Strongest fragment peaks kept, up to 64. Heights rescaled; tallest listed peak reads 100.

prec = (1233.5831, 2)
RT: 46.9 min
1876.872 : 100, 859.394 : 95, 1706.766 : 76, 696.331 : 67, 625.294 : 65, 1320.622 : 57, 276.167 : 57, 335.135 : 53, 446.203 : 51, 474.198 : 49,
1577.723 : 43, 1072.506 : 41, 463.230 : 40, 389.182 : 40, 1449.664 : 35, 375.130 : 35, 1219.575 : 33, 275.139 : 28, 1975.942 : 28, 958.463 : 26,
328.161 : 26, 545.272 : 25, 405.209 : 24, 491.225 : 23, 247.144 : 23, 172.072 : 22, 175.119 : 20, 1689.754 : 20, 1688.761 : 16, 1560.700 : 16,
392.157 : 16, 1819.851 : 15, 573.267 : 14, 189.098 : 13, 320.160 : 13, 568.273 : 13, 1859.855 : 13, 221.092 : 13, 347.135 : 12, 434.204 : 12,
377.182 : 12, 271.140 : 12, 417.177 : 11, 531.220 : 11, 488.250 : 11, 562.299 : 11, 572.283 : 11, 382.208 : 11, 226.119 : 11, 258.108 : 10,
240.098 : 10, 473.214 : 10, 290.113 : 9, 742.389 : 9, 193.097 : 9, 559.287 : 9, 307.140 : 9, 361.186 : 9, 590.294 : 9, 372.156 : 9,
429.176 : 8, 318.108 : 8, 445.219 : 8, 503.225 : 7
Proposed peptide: GVNGYVGIEQETFNVYAGYETR
Confidence in the match: high, 99%
Runners-up: none
Mods: none; Molecular formula: C110H160N28O37; Theoretical neutral mass: 2465.1499 Da; Cleavages seen: 19 of 21; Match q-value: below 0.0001; Protein match: Outer membrane protein (VSAL_I1132, B6EJ86); Position in protein: 194-215; Taxon: Aliivibrio salmonicida; Precursor neutral mass: 2465.152 Da
Assigned peaks:
1876.872 : 100 = y16+, 859.394 : 95 = y7+, 1706.766 : 76 = y14+, 696.331 : 67 = y6+, 625.294 : 65 = y5+, 1320.622 : 57 = y11+, 276.167 : 57 = y2+, 335.135 : 53 = internal NGY, 446.203 : 51 = ?, 474.198 : 49 = b5-NH3+,
1577.723 : 43 = y13+, 1072.506 : 41 = y9+, 463.230 : 40 = a5+, 389.182 : 40 = ?, 1449.664 : 35 = y12+, 375.130 : 35 = ?, 1219.575 : 33 = y10+, 275.139 : 28 = ?, 1975.942 : 28 = y17+, 958.463 : 26 = y8+,
328.161 : 26 = b4+, 545.272 : 25 = ?, 405.209 : 24 = y3+, 491.225 : 23 = b5+, 247.144 : 23 = ?, 172.072 : 22 = internal NG, 175.119 : 20 = y1+, 1689.754 : 20 = y14-NH3+, 1688.761 : 16 = y14-H2O+, 1560.700 : 16 = y13-NH3+,
392.157 : 16 = ?, 1819.851 : 15 = y15+, 573.267 : 14 = b6-NH3+, 189.098 : 13 = ?, 320.160 : 13 = internal GYV, 568.273 : 13 = y4+, 1859.855 : 13 = y16-NH3+, 221.092 : 13 = internal GY, 347.135 : 12 = ?, 434.204 : 12 = internal VNGY,
377.182 : 12 = internal NVY, 271.140 : 12 = b3+, 417.177 : 11 = ?, 531.220 : 11 = ?, 488.250 : 11 = ?, 562.299 : 11 = a6+, 572.283 : 11 = b6-H2O+, 382.208 : 11 = ?, 226.119 : 11 = ?, 258.108 : 10 = internal EQ,
240.098 : 10 = internal EQ-H2O, 473.214 : 10 = b5-H2O+, 290.113 : 9 = ?, 742.389 : 9 = b8-H2O+, 193.097 : 9 = internal GY-CO, 559.287 : 9 = ?, 307.140 : 9 = ?, 361.186 : 9 = internal FNV, 590.294 : 9 = b6+, 372.156 : 9 = ?,
429.176 : 8 = ?, 318.108 : 8 = ?, 445.219 : 8 = ?, 503.225 : 7 = ?

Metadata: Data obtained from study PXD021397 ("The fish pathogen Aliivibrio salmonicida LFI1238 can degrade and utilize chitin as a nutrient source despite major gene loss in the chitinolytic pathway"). Sample species: Aliivibrio salmonicida LFI1238. The sample: strain: LFI1238; medium: minimal medium with 1% beta-chitin as sole carbon source; time: mid-exponential phase. The protease used was trypsin. Instrument and fragmentation method: Q Exactive, HCD.